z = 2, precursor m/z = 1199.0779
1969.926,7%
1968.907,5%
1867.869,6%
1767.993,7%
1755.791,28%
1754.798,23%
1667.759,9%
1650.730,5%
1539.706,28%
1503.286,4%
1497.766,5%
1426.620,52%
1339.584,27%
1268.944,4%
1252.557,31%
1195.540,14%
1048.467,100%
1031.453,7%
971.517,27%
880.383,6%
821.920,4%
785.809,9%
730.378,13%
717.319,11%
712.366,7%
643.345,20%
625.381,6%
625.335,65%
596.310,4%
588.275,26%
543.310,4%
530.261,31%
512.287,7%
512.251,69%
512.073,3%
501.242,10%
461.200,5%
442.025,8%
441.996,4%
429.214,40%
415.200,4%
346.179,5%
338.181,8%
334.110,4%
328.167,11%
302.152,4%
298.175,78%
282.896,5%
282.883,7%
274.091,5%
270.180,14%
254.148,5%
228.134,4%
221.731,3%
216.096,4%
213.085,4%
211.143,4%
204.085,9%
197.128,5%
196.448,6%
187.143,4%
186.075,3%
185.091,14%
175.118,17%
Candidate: [Acetyl]-AALMTLSQLSSGFPAYESYYR
Estimated confidence: 0.99
Theoretical neutral mass: 2396.1358 Da
Precursor error: +2.3 ppm
Explained intensity: 84%
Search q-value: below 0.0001
Protein: Epidermal growth factor receptor substrate 15-like 1 (LOC115572394, A0A671YVW7)
Position in protein: 2-22
Species: Sparus aurata
Annotated peaks: y1 at 175.12, b2 at 185.09, int(SQ) at 216.10, a3 at 270.18, b3 at 298.18, int(LMT-H2O) at 328.17, y2 at 338.18, int(LMT) at 346.18, b4 at 429.21, int(PAYE) at 461.20, y3 at 501.24, b5-H2O at 512.25, b5 at 530.26, y4 at 588.28, b6-H2O at 625.34, b6 at 643.35, b7-H2O at 712.37, y5 at 717.32, b7 at 730.38, y6 at 880.38, b9 at 971.52, y8 at 1048.47, y9 at 1195.54, y10 at 1252.56, y11 at 1339.58, y12 at 1426.62, y13 at 1539.71, y14-NH3 at 1650.73, y14 at 1667.76, y15 at 1754.80, y15 isotope at 1755.79, y16 at 1867.87, y17 at 1968.91, y17 isotope at 1969.93

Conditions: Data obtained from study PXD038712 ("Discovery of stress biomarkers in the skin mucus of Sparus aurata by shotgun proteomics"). The biological material was derived from Sparus aurata. Conditions of this sample: material: skin mucus; treatment: hypoxia. The protein sample was treated with trypsin for digestion. Spectrometer: Q Exactive.